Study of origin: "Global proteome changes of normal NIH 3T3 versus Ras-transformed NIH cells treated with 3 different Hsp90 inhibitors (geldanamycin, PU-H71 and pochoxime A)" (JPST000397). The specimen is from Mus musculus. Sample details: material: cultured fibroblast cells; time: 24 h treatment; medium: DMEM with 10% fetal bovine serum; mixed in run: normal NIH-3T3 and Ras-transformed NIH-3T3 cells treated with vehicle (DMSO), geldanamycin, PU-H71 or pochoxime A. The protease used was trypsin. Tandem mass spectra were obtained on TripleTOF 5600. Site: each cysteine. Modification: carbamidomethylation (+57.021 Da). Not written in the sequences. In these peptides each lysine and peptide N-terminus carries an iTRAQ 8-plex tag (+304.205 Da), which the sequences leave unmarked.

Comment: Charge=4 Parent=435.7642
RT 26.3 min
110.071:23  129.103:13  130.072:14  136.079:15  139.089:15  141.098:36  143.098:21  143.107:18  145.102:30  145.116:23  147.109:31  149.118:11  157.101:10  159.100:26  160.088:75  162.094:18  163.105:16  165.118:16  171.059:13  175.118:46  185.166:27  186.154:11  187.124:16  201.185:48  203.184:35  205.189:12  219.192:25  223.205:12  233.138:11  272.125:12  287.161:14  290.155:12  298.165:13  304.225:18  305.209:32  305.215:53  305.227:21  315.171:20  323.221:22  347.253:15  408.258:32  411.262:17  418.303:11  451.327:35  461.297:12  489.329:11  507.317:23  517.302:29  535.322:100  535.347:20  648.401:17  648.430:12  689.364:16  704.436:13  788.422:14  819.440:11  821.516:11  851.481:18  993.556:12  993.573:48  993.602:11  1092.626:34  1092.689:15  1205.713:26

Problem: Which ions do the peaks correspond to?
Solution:
- 175.118: y1 +R
- 821.516: y4 +VKD
- 411.262: y4²⁺
- 993.556: y6 +GD
- 1092.626: y7 +V
- 1205.713: y8 +L
- 535.322: b2 +MV
- 648.401: b3 +L
- 704.436: y3-H2O
- 517.302: b2-H2O
- 408.258: a1
- 507.317: a2
- 272.125: int. VGD
- 305.209: cleaved tag

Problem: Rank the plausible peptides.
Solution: MVLVGDVKDR
Est. probability: 95%

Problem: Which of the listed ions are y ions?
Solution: y1, y4, y6, y7 and y8.

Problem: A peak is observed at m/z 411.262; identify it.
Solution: Peak at m/z 411.262, assigned y4²⁺: the last 4 residues (VKDR), charge 2+.

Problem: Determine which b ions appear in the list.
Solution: b2 and b3.

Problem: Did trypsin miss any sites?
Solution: Missed sites: 1, after K8.